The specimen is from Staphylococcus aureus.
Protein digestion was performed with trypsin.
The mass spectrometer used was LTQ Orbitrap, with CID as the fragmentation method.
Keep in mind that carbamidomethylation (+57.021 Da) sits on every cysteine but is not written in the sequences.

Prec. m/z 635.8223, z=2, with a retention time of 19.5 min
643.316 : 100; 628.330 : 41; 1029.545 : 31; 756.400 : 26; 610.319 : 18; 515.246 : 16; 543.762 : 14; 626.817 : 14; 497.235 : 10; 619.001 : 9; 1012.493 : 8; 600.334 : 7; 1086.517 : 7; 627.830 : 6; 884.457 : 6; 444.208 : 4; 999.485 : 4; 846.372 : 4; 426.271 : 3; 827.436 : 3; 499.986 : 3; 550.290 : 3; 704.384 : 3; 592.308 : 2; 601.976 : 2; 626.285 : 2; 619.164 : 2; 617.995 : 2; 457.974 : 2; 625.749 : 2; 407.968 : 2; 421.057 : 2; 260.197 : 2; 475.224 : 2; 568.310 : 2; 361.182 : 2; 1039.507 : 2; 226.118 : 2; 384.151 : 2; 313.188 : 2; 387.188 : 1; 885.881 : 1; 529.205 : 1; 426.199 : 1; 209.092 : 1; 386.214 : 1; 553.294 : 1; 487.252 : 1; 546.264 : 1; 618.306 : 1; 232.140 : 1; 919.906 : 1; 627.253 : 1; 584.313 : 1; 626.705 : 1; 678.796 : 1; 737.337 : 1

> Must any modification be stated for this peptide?
No modification to report.

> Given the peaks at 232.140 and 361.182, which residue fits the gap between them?
The peaks are 129.042 apart, matching glutamate (E) with residue mass 129.043.

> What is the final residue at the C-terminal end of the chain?
The residue is arginine (R).

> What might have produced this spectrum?
AISDGALPANEGR
Posterior probability: 0.99

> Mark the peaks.
mz,ion
232.140,y2
361.182,y3
387.188,b4
426.199,b5-H2O
444.208,b5
475.224,y4
487.252,a6
497.235,b6-H2O
515.246,b6
543.762,y11 2+
546.264,y5
600.334,a7
610.319,b7-H2O
626.285,y6-NH3
626.817,precursor-H2O 2+
628.330,b7
643.316,y6
756.400,y7
827.436,y8
884.457,y9
999.485,y10
1039.507,b11
1086.517,y11